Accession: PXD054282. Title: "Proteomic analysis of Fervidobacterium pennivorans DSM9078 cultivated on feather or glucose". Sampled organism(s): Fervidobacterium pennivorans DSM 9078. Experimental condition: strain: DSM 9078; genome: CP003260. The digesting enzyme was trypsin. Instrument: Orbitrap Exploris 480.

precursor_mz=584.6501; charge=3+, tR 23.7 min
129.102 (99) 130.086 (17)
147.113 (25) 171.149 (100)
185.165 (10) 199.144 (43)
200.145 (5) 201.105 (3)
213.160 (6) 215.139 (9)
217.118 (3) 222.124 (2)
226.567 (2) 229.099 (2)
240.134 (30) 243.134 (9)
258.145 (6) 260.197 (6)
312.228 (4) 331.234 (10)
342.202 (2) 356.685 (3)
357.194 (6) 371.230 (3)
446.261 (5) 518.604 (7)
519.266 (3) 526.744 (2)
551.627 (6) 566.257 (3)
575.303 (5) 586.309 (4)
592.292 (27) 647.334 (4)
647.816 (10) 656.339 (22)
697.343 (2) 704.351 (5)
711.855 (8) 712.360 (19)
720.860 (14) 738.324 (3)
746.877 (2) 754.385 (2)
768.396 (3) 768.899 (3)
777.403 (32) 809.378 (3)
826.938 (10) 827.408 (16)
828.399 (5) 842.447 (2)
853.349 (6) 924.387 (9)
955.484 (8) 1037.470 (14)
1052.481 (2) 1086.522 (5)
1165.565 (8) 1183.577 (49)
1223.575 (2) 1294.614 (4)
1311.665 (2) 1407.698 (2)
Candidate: VVIEKPMKDHEDALK
P(correct): 99%
Modifications: none
Molecular formula: C77H130N20O24S
Calculated monoisotopic mass: 1750.9288 Da
Precursor error: -0.2 ppm
Share of listed intensity explained: 86%
Bond coverage: 13 of 14
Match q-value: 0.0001
From protein: Acetate kinase (ackA, H9UAT5)
Protein's organism: Fervidobacterium pennivorans
Fragment annotation: 129.102: y1-H2O, 130.086: y1-NH3, 147.113: y1, 171.149: a2, 185.165: internal-VI-CO, 199.144: b2, 201.105: internal-PM-CO, 213.160: internal-VI, 215.139: internal-IE-CO, 229.099: internal-PM, 240.134: internal-EK-H2O, 243.134: internal-IE, 258.145: internal-EK, 260.197: y2, 312.228: b3, 331.234: y3, 342.202: internal-VIE, 356.685: y6^2+, 357.194: internal-KPM, 371.230: internal-IEK, 446.261: y4, 518.604: y13^3+, 551.627: y14^3+, 575.303: y5, 592.292: y10^2+, 647.334: y11-H2O^2+, 656.339: y11^2+, 711.855: y12-H2O^2+, 712.360: y6, 720.860: y12^2+, 738.324: internal-PMKDHE, 746.877: b13^2+, 768.396: y13-H2O^2+, 768.899: y13-H2O^2+ 13C, 777.403: y13^2+, 809.378: y7-H2O, 826.938: y14^2+, 955.484: y8, 1086.522: y9, 1165.565: y10-H2O, 1183.577: y10, 1311.665: y11